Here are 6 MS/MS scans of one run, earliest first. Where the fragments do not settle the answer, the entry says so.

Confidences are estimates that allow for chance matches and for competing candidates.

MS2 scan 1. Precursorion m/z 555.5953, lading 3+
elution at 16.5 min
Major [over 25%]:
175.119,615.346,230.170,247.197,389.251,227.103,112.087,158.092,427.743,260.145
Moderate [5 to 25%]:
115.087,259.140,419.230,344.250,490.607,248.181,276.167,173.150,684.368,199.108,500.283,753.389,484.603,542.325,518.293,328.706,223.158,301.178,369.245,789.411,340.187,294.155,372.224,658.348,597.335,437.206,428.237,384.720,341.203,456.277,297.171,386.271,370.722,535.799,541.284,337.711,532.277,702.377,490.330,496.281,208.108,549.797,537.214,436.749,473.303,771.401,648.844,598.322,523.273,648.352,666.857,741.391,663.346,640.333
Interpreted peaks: 175.119 y1, 276.167 y2, 389.251 y3, 518.293 y4, 615.346 y5, 386.271 b1, 473.303 b2, 158.092 y1-NH3, 259.140 y2-NH3, 372.224 y3-NH3, 500.283 y4-H2O, 597.335 y5-H2O, 598.322 y5-NH3, 684.368 y6-H3PO4, 771.401 y7-H3PO4, 456.277 b2-NH3, 542.325 b3-H3PO4, 340.187 int PEL, 112.087 imm. R-NH3, 230.170 cleaved tag
Proposed sequence: [TMT6plex]-RSS[Phospho]RSS[Phospho]PELTR
Confidence in the match: tentative, 40%
Close rivals: [TMT6plex]-RSS[Phospho]RS[Phospho]SPELTR, tentative, 40%; [TMT6plex]-RSSRS[Phospho]S[Phospho]PELTR, doubtful, 15%
The site of the modification is ambiguous.

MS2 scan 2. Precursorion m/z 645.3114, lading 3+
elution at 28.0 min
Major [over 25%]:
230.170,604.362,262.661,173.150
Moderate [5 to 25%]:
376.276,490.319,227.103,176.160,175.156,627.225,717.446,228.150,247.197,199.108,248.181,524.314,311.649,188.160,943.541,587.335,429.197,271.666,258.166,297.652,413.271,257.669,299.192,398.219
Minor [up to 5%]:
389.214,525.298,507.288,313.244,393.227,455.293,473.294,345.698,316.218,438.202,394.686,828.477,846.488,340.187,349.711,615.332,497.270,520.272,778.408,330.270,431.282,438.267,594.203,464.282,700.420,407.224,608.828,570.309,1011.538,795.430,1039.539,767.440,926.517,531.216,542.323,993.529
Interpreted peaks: 376.276 y1, 490.319 y2, 604.362 y3, 717.446 y4, 846.488 y5, 943.541 y6, 473.294 y2-NH3, 587.335 y3-NH3, 700.420 y4-NH3, 828.477 y5-H2O, 926.517 y6-NH3, 455.293 b2-H3PO4, 228.150 b2-H3PO4^2, 542.323 b3-H3PO4, 271.666 b3-H3PO4^2, 311.649 b3-H2O^2, 340.187 int PEL, 230.170 cleaved tag
Proposed sequence: [TMT6plex]-S[Phospho]RSPSS[Phospho]PELNNK[TMT6plex]
Confidence in the match: leaning, 65%
Close rivals: [TMT6plex]-S[Phospho]RSPS[Phospho]SPELNNK[TMT6plex], doubtful, 20%; [TMT6plex]-S[Phospho]RS[Phospho]PSSPELNNK[TMT6plex], doubtful, 10%
The site of the modification is ambiguous.

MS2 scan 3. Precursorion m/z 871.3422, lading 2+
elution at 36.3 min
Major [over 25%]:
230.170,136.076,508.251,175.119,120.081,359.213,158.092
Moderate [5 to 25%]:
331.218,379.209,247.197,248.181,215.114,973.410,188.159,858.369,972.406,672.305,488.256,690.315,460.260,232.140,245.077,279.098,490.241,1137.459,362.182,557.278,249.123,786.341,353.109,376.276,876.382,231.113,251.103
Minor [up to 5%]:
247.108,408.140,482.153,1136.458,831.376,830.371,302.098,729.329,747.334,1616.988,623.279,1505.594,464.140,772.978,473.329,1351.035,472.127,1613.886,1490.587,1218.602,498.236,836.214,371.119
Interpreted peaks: 175.119 y1, 232.140 y2, 379.209 y3, 508.251 y4, 623.279 y5, 786.341 y6, 972.406 y8, 359.213 b1, 488.256 b2, 158.092 y1-NH3, 215.114 y2-NH3, 362.182 y3-NH3, 490.241 y4-H2O, 557.278 b3-H3PO4, 672.305 b4-H3PO4, 729.329 b5-H3PO4, 858.369 b6-H3PO4, 1136.458 b8-H3PO4, 331.218 a1, 460.260 a2, 245.077 int DE, 251.103 int YD-CO, 279.098 int YD, 302.098 int DGE, 408.140 int EYD, 120.081 imm. F, 136.076 imm. Y, 230.170 cleaved tag, 973.410 y8 M+1
Proposed sequence: [TMT6plex]-EES[Phospho]DGEYDEFGR
Confidence in the match: confident, 99%

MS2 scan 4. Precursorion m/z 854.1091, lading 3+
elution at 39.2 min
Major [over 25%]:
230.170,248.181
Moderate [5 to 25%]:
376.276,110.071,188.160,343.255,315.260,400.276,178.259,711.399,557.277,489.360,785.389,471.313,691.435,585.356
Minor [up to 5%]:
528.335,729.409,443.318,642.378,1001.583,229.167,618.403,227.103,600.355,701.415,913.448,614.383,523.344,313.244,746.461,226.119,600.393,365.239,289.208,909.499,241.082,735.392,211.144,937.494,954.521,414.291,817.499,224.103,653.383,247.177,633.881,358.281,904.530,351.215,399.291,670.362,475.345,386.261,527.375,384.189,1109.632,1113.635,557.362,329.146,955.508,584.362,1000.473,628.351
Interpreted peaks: 376.276 y1, 489.360 y2, 618.403 y3, 746.461 y4, 817.499 y5, 904.530 y6, 1001.583 y7, 343.255 b1, 400.276 b2, 471.313 b3, 528.335 b4, 585.356 b5, 642.378 b6, 600.393 y3-H2O, 711.399 b7-H3PO4, 937.494 b9-H3PO4, 315.260 a1, 443.318 a3, 557.362 a5, 614.383 a6, 329.146 int AQE, 384.189 int PSAQ, 584.362 int PEK[TMT6plex], 230.170 cleaved tag
Proposed sequence: [TMT6plex]-LGAGGGS[Phospho]PEK[TMT6plex]S[Phospho]PSAQELK[TMT6plex]
Confidence in the match: fairly confident, 95%
Close rivals: [TMT6plex]-LGAGGGSPEK[TMT6plex]S[Phospho]PS[Phospho]AQELK[TMT6plex], doubtful, 5%
The site of the modification is ambiguous.

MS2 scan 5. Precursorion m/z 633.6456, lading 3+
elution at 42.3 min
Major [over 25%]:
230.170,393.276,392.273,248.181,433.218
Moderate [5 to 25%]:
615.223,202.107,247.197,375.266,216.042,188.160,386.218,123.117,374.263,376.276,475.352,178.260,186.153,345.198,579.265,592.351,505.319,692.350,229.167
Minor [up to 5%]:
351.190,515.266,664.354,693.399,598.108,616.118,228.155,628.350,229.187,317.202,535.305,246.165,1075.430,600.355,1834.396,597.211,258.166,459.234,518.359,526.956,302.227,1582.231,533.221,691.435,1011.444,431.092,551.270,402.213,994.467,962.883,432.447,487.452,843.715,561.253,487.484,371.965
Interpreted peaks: 376.276 y1, 505.319 y2, 592.351 y3, 693.399 y4, 345.198 b1, 579.265 b3, 692.350 b4, 515.266 b3-CH4SO, 561.253 b3-H2O, 628.350 b4-CH4SO, 1075.430 b7-H2O, 317.202 a1, 551.270 a3, 664.354 a4, 216.042 imm. Y(ph), 230.170 cleaved tag
Proposed sequence: [TMT6plex]-DM[Oxidation]SLY[Phospho]ASLTSEK[TMT6plex]
Confidence in the match: leaning, 75%
Close rivals: [TMT6plex]-DM[Oxidation]SLYAS[Phospho]LTSEK[TMT6plex], doubtful, 15%
The site of the modification is ambiguous.

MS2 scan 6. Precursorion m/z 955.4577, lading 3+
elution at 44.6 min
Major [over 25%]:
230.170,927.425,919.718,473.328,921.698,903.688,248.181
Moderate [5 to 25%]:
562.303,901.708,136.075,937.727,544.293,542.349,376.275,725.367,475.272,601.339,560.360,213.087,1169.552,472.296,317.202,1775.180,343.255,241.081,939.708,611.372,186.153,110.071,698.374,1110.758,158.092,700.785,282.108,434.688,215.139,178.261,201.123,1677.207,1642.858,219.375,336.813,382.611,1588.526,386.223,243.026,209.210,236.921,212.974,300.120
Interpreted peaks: 376.275 y1, 473.328 y2, 560.360 y3, 317.202 b1, 475.272 b3, 562.303 b4, 725.367 b5, 927.425 b7, 1169.552 b9, 542.349 y3-H2O, 544.293 b4-H2O, 282.108 int PDS-H2O, 300.120 int PDS, 136.075 imm. Y, 230.170 cleaved tag
Proposed sequence: [TMT6plex]-SASSYSDIEEIAT[Phospho]PDSSAPSSPK[TMT6plex]
Confidence in the match: doubtful, 25%
Close rivals: [TMT6plex]-SASSYSDIEEIATPDSSAPSS[Phospho]PK[TMT6plex], doubtful, 20%; [TMT6plex]-SASSYSDIEEIATPDSSAPS[Phospho]SPK[TMT6plex], doubtful, 15%; [TMT6plex]-SASSYSDIEEIATPDSS[Phospho]APSSPK[TMT6plex], doubtful, 15%; something else, doubtful, 25%
The site of the modification is ambiguous.

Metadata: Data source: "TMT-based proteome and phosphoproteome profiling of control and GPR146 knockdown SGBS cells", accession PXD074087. Material from Homo sapiens was analysed. The study asks how the orphan receptor GPR146 shapes protein abundance and phosphorylation signalling in human SGBS preadipocytes. Control and GPR146 knockdown cells (three replicates each) were multiplexed with TMT6plex and analysed as total proteome input and as TiO2-enriched phosphopeptides, each fractionated by high-pH reversed phase. Urea lysis, TCEP/chloroacetamide, Lys-C/trypsin digestion, HLB desalting; TiO2 phosphopeptide enrichment; TMT6plex labelling, pooling, high-pH RP fractionation; nLC1000 with 50 cm EasySpray C18, 70 min gradient, Orbitrap Fusion Lumos DDA positive mode, HCD. Experimental condition: strain: SGBS; material: preadipocyte cells; extract: TiO2-enriched phosphopeptides; multiplexed conditions: control and GPR146 knockdown, 3 replicates each. Protein cleavage by trypsin. For these measurements the instrument was Orbitrap Fusion Lumos and fragmentation was done by HCD.